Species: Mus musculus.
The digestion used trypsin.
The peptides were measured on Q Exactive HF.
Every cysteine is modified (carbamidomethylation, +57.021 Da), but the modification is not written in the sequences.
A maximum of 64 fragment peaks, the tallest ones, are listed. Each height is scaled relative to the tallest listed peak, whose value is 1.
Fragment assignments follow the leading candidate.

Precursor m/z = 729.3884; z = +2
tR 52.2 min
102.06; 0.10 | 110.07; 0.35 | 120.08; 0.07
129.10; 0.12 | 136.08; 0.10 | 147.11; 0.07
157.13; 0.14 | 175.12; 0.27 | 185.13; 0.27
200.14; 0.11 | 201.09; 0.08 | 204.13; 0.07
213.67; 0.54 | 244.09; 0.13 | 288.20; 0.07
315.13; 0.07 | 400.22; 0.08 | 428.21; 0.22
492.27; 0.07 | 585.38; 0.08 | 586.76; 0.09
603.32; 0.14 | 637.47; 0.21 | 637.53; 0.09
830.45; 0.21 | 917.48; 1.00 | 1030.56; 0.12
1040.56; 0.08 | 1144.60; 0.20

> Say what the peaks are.
917.48 = y8, 185.13 = b2, 175.12 = y1, 428.21 = b4, 830.45 = y7, 1144.60 = y10, 157.13 = a2, 603.32 = y5, 244.09 = internal EN, 1030.56 = y9, 102.06 = immonium E, 201.09 = internal AE, 400.22 = a4, 288.20 = y2, 315.13 = internal AEN

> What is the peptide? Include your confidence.
LAENISNLNNSLR
Probability: 99%

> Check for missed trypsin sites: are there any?
No.

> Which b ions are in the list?
b2 and b4.

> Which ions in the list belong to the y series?
y1, y2, y5, y7, y8, y9 and y10.